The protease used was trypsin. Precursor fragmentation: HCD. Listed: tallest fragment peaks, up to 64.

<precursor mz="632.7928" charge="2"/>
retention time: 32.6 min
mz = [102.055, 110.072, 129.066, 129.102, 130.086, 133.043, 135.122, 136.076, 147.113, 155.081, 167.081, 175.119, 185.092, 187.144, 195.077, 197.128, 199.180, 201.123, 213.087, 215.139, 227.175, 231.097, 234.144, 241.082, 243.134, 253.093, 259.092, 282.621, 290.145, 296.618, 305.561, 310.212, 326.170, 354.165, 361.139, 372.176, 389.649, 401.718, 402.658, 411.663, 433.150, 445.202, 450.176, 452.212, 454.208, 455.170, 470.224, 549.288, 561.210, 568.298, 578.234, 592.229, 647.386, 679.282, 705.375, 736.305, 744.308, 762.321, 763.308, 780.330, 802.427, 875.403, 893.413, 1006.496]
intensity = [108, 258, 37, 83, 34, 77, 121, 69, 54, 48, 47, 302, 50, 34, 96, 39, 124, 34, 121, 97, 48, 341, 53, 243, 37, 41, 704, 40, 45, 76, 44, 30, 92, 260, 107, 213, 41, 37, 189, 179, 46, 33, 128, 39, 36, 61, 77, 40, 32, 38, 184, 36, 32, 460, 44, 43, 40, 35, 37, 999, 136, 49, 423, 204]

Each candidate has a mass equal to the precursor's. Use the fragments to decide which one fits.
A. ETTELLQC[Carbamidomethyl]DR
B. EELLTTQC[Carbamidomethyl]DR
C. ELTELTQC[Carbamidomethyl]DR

The peptide is EELLTTQC[Carbamidomethyl]DR (B).

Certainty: very high
Peaks accounted for:
ion	m/z
y6	780.330
b2	259.092
y5	679.282
y7	893.413
a2	231.097
y1	175.119
b3-H2O	354.165
b2-H2O	241.082
b3	372.176
y8	1006.496
y4	578.234
y3	450.176
LL-CO internal	199.180
a1	102.055
LT internal	215.139
imm. C(cam)	133.043
y7-H2O	875.403
LL internal	227.175
y3-NH3	433.150
y2	290.145
LT-H2O internal	197.128
b5-H2O	568.298
y6-NH3	763.308
EL internal	243.134
y6-H2O	762.321
LT-CO internal	187.144
y4-NH3	561.210